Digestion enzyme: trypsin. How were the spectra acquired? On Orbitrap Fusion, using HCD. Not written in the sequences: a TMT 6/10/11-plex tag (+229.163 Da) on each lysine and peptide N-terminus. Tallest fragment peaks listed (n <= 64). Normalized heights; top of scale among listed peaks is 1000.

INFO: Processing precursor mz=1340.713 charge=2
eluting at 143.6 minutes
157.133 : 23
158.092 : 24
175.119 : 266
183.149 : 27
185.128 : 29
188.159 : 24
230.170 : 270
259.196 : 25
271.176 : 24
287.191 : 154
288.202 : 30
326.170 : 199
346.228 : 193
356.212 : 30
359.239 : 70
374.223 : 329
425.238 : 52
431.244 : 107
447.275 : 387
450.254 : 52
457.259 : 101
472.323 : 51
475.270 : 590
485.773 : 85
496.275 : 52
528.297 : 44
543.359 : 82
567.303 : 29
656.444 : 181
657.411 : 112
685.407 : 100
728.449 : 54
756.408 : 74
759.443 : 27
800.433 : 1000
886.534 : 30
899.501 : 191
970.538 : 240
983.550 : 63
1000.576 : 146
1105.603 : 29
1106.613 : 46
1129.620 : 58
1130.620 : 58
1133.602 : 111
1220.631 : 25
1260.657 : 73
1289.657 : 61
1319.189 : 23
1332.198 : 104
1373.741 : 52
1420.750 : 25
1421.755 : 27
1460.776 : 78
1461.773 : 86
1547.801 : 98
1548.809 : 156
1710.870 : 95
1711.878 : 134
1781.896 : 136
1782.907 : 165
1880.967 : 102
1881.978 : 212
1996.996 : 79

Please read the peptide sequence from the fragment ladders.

The 2+ precursor at m/z 1340.713 corresponds to a neutral mass of 2679.411 Da.

Take water plus a proton (19.018) as the start and read the y series from the C-terminus:
y1 175.119: +156.101 = R
y2 288.202: +113.083 = L/I
y3 359.239: +71.037 = A
y4 472.323: +113.084 = L/I
y5 543.359: +71.036 = A
y6 656.444: +113.085 = L/I
y8 886.534: +230.090 = tentatively E + T, or M + V, order unknown
y9 1000.576: +114.042 = N
y10 1129.620: +129.044 = E
y11 1260.657: +131.037 = M
y12 1373.741: +113.084 = L/I
y13 1460.776: +87.035 = S
y14 1547.801: +87.025 = S
y15 1710.870: +163.069 = Y
y16 1781.896: +71.026 = A
y17 1880.967: +99.071 = V
Delta (MH+ - last y): 799.45 = a gap, left open

b ions, from the N-terminus, starting at a proton (1.007):
b1 287.191: +286.184 = G with the terminal +229.16
b2 374.223: +87.032 = S
b3 475.270: +101.047 = T
b5 685.407: +210.137 = tentatively L/I + P, order unknown
b6 800.433: +115.026 = D
b7 899.501: +99.068 = V
b8 970.538: +71.037 = A
b9 1133.602: +163.064 = Y
b10 1220.631: +87.029 = S
b12 1420.750: +200.119 = tentatively L/I + S, or T + V, order unknown

Sequence with mass gaps: GST[gap 210.137]DVAYSSLMEN[gap 230.090]LALALR. Any L could be I.

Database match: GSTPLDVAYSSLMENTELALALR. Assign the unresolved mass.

- PL: calculated 210.137, observed 210.137
- TE: calculated 230.090, observed 230.090
Whole peptide: calculated 2679.399 Da, measured 2679.411.

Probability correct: 0.90
Identified fragments:
| m/z | ion |
|---|---|
| 157.133 | LA-CO internal |
| 158.092 | y1-NH3 |
| 175.119 | y1 |
| 185.128 | LA internal |
| 230.170 | tag ion |
| 259.196 | a1 |
| 271.176 | y2-NH3 |
| 287.191 | b1 |
| 288.202 | y2 |
| 326.170 | PLD internal |
| 346.228 | a2 |
| 356.212 | b2-H2O |
| 359.239 | y3 |
| 374.223 | b2 |
| 425.238 | PLDV internal |
| 447.275 | a3 |
| 457.259 | b3-H2O |
| 472.323 | y4 |
| 475.270 | b3 |
| 496.275 | PLDVA internal |
| 543.359 | y5 |
| 656.444 | y6 |
| 657.411 | a5 |
| 685.407 | b5 |
| 800.433 | b6 |
| 886.534 | y8 |
| 899.501 | b7 |
| 970.538 | b8 |
| 983.550 | y9-NH3 |
| 1000.576 | y9 |
| 1105.603 | a9 |
| 1129.620 | y10 |
| 1130.620 | y10 isotope |
| 1133.602 | b9 |
| 1220.631 | b10 |
| 1260.657 | y11 |
| 1289.657 | b11-H2O |
| 1332.198 | prec-NH3++ |
| 1373.741 | y12 |
| 1420.750 | b12 |
| 1421.755 | b12 isotope |
| 1460.776 | y13 |
| 1461.773 | y13 isotope |
| 1547.801 | y14 |
| 1548.809 | y14 isotope |
| 1710.870 | y15 |
| 1711.878 | y15 isotope |
| 1781.896 | y16 |
| 1782.907 | y16 isotope |
| 1880.967 | y17 |
| 1881.978 | y17 isotope |